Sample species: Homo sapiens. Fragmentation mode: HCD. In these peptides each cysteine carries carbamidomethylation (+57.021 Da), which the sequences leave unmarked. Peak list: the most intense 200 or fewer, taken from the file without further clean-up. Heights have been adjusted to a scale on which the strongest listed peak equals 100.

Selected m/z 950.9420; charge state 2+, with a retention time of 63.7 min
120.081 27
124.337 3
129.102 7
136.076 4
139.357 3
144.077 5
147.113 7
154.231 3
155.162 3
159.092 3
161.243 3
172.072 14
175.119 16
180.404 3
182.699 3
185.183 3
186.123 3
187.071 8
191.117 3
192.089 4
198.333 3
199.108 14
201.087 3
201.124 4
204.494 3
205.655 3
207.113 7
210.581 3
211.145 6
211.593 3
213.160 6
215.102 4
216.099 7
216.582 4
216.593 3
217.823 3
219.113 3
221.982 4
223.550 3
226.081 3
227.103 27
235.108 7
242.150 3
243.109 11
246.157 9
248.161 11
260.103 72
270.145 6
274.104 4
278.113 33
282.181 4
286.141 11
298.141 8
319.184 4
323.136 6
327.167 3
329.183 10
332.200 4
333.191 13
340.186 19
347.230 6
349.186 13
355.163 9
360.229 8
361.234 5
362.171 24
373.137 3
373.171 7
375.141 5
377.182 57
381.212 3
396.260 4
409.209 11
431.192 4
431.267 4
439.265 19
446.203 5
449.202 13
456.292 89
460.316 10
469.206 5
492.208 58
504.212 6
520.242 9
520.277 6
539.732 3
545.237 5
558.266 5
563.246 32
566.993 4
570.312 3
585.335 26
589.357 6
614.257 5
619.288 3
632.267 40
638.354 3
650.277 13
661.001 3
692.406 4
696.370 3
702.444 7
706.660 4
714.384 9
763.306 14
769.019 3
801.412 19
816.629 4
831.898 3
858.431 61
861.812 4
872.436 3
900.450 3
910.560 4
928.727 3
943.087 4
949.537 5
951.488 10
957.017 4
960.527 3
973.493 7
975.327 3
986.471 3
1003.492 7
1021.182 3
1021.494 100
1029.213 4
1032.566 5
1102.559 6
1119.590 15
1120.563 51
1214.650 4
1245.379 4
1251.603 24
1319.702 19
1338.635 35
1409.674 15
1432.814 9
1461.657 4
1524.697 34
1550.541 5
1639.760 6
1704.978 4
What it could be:
1. [Carbamyl]-SFVDASMVYGSEEPLAR - 99%
Chemical formula: C82H125N21O29S | Theoretical neutral mass: 1899.8673 Da | Precursor mass error: +1.1 ppm | Protein match: Myeloperoxidase (MPO, P05164) | Position in protein: 335-351
Identified fragments:
175.12  y1
246.16  y2
456.29  y4
585.34  y5
714.38  y6
801.41  y7
858.43  y8
1021.49  y9
1120.56  y10
1251.60  y11
1338.64  y12
1409.67  y13
1524.70  y14
278.11  b2
377.18  b3
492.21  b4
563.25  b5
650.28  b6
439.27  y4-NH3
696.37  y6-H2O
1003.49  y9-H2O
1102.56  y10-H2O
260.10  b2-H2O
545.24  b5-H2O
632.27  b6-H2O
763.31  b7-H2O
349.19  a3
187.07  internal DA
199.11  internal EP-CO
211.15  internal PL
215.10  internal VD
227.10  internal EP
274.10  internal DAS
282.18  internal PLA
286.14  internal VDA
340.19  internal EPL
362.17  internal FVD
373.17  internal VDAS
120.08  imm. F
136.08  imm. Y